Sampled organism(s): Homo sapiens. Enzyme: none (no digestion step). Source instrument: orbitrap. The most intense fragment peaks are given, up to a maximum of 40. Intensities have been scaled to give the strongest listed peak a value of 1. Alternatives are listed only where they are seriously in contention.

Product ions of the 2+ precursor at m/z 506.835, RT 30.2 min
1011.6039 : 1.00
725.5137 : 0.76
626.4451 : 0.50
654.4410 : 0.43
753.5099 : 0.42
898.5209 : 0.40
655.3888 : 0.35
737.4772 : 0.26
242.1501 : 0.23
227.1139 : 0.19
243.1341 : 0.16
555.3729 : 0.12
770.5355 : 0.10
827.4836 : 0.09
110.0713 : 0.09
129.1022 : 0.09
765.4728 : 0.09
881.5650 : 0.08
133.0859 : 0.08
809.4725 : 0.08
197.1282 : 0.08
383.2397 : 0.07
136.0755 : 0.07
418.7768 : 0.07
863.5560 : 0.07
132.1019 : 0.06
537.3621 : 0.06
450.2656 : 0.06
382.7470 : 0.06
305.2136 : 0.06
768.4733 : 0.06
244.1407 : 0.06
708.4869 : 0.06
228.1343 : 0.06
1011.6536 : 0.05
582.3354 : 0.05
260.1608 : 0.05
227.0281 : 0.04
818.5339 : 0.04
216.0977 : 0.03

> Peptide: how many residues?
Peptide length = 9 residues.

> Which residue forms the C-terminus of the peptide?
Leucine or isoleucine, i.e. L/I.

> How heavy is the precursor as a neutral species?
From (m/z − 1.00728) × 2 we get 1011.655 Da.

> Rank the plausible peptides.
KRAKAVVQL 0.99

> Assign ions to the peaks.
a7 725.51, a6 626.45, b6 654.44, b7 753.51, y2-H2O 242.15, y2-NH3 243.13, b5 555.37, b8 881.57, b8-H2O 863.56, y1 132.10, b5-H2O 537.36, y2 260.16

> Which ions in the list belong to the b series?
b5, b6, b7 and b8.